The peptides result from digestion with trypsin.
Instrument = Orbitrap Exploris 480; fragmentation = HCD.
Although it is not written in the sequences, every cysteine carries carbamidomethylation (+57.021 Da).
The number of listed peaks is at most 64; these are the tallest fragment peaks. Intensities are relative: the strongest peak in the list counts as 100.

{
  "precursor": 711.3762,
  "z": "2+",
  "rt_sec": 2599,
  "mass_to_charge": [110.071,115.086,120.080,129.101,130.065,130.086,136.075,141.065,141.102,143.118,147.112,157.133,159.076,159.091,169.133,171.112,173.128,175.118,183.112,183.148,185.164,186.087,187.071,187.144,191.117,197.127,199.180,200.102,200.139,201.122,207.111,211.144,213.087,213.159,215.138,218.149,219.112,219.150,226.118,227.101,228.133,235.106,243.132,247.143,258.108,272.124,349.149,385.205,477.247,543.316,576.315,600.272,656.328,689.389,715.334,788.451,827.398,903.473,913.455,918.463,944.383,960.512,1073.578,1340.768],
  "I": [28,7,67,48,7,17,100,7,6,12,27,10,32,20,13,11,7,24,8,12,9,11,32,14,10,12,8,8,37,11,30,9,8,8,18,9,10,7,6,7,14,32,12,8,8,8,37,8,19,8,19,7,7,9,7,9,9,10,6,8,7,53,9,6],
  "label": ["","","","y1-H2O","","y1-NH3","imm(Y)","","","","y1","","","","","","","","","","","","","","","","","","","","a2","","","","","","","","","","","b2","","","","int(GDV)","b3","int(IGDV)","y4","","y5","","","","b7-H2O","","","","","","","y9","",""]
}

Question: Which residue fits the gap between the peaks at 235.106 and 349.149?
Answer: Gap 114.043: asparagine (N), residue mass 114.043.

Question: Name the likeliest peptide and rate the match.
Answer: {"YANIGDVIVCAVK": "98%"}